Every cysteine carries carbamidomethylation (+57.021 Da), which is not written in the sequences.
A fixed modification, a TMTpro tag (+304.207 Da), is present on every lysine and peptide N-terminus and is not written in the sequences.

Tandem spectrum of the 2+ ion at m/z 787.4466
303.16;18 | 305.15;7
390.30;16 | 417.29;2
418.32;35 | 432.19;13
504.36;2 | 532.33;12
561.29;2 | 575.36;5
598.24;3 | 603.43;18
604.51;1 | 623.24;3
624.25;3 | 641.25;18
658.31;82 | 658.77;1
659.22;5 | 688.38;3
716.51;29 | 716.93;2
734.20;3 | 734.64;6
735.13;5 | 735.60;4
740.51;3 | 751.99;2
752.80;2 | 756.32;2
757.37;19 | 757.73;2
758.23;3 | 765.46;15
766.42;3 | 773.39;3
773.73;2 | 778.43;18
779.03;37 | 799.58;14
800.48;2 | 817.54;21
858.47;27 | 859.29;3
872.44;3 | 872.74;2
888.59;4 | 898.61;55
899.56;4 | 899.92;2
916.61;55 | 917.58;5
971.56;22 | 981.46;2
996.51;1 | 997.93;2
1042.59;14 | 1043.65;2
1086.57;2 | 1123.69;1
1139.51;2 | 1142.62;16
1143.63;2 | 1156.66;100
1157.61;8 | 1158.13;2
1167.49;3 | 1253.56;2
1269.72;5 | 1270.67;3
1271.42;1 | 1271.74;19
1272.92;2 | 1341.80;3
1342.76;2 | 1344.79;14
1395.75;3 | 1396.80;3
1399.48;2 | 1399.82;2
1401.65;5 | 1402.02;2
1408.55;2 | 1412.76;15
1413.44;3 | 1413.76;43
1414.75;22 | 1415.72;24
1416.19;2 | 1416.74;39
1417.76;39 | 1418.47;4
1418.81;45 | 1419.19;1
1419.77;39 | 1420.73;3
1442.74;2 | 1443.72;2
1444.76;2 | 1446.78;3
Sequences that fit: {"INALTVPEEQR": "99%"}
Chemical formula: C62[13C]7H117N17[15N]2O22; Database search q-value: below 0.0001; Organism: Streptomyces formicae; Observed mass: 1572.879 Da; Residues whose order the peaks leave open: none
Labelled peaks: y2 303.16 | a1 390.30 | b1 418.32 | y3 432.19 | a2 504.36 | b2 532.33 | y4 561.29 | a3 575.36 | b3 603.43 | b3 isotope 604.51 | y5-NH3 641.25 | y5 658.31 | b4 716.51 | y6 757.37 | precursor-H2O^2+ 778.43 | b5-H2O 799.58 | b5 817.54 | y7 858.47 | y7 isotope 859.29 | a6 888.59 | b6-H2O 898.61 | b6 916.61 | b6 isotope 917.58 | y8 971.56 | y9 1042.59 | y9 isotope 1043.65 | y10-NH3 1139.51 | b8 1142.62 | b8 isotope 1143.63 | y10 1156.66 | y10 isotope 1157.61 | b9 1271.74 | b9 isotope 1272.92 | b10 1399.82

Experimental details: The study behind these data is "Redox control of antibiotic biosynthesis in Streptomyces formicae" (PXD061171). The sample was taken from Streptomyces formicae. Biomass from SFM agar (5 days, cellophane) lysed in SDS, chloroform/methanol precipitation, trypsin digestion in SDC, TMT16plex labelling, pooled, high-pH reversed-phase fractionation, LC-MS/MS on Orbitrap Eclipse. Sample details: material: whole-cell biomass; medium: SFM agar; time: 5 days growth. Protein digestion was performed with trypsin. Spectra from Orbitrap Eclipse, fragmentation method CID. Fragments were measured at unit resolution, so match them within 0.5 m/z.